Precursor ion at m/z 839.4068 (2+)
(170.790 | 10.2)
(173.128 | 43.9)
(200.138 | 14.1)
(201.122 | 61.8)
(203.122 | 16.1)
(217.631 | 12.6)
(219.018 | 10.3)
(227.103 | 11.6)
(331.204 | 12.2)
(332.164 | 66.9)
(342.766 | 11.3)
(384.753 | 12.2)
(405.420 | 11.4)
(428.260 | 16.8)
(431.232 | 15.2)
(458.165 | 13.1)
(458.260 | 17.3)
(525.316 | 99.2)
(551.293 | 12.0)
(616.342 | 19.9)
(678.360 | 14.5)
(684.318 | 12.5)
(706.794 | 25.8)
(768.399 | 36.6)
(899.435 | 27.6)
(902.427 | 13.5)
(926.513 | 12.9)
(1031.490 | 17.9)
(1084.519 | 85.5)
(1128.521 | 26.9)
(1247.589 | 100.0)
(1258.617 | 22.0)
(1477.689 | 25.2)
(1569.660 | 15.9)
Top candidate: TVMVYGQMNEPPGVR
Match probability: 99%
PTMs: none
Formula: C72H116N20O22S2
Calculated mass: 1676.8014 Da
Precursor mass error: -1.4 ppm
Share of listed intensity explained: 65%
Cleavages seen: 9 of 14
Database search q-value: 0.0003
Source protein: ATP synthase subunit beta (atpD, O67828)
Protein positions: 216-230
Taxon: Aquifex aeolicus
Peptide ends: one end was not made by the enzyme
Order taken from the database: T1-V2, G6-Q7, N9-E10, G13-R15
Ion assignments:
(170.790 | 10.2) <?>
(173.128 | 43.9) <a(2)>
(200.138 | 14.1) <?>
(201.122 | 61.8) <b(2)>
(203.122 | 16.1) <?>
(217.631 | 12.6) <?>
(219.018 | 10.3) <?>
(227.103 | 11.6) <internal-EP>
(331.204 | 12.2) <y(3)>
(332.164 | 66.9) <b(3)>
(342.766 | 11.3) <?>
(384.753 | 12.2) <?>
(405.420 | 11.4) <?>
(428.260 | 16.8) <y(4)>
(431.232 | 15.2) <b(4)>
(458.165 | 13.1) <?>
(458.260 | 17.3) <?>
(525.316 | 99.2) <y(5)>
(551.293 | 12.0) <?>
(616.342 | 19.9) <?>
(678.360 | 14.5) <?>
(684.318 | 12.5) <?>
(706.794 | 25.8) <?>
(768.399 | 36.6) <y(7)>
(899.435 | 27.6) <y(8)>
(902.427 | 13.5) <?>
(926.513 | 12.9) <?>
(1031.490 | 17.9) <?>
(1084.519 | 85.5) <y(10)>
(1128.521 | 26.9) <?>
(1247.589 | 100.0) <y(11)>
(1258.617 | 22.0) <?>
(1477.689 | 25.2) <y(13)>
(1569.660 | 15.9) <?>

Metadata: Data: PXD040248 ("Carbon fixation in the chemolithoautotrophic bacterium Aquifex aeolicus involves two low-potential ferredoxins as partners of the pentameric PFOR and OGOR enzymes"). The analysed material came from Aquifex aeolicus. Protein digestion was performed with trypsin. Fragment spectra were generated by HCD and measured on Q Exactive.